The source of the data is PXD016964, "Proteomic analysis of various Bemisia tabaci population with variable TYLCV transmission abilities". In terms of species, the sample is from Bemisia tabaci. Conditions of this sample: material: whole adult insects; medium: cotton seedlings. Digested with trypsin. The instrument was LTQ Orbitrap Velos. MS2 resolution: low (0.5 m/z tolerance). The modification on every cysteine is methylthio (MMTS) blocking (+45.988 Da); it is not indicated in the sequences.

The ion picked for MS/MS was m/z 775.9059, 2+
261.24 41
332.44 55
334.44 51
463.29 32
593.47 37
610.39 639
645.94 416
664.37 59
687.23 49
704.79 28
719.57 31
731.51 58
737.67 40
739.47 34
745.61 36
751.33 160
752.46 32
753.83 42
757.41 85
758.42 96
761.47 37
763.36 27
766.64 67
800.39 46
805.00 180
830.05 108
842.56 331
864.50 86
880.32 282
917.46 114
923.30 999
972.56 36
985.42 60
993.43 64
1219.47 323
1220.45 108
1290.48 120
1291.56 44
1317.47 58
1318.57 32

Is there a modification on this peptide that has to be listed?
Yes. To be listed: oxidation on M10.

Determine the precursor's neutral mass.
1549.797 Da, from (m/z − 1.00728) × 2.

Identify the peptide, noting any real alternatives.
1. IFAPEEISAM[Oxidation]VLSK: 90%

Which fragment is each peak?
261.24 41 b2
332.44 55 n/a
334.44 51 n/a
463.29 32 n/a
593.47 37 y5
610.39 639 y11 2+
645.94 416 y12 2+
664.37 59 y6
687.23 49 b6
704.79 28 n/a
719.57 31 y13 2+
731.51 58 n/a
737.67 40 n/a
739.47 34 n/a
745.61 36 n/a
751.33 160 y7
752.46 32 y7 M+1
753.83 42 n/a
757.41 85 n/a
758.42 96 n/a
761.47 37 n/a
763.36 27 n/a
766.64 67 n/a
800.39 46 b7
805.00 180 n/a
830.05 108 n/a
842.56 331 n/a
864.50 86 y8
880.32 282 n/a
917.46 114 n/a
923.30 999 n/a
972.56 36 n/a
985.42 60 n/a
993.43 64 y9
1219.47 323 y11
1220.45 108 y11 M+1
1290.48 120 y12
1291.56 44 y12 M+1
1317.47 58 b12
1318.57 32 b12 M+1

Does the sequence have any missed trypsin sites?
There are none.

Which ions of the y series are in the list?
y5, y6, y7, y8, y9, y11, y12 and y13.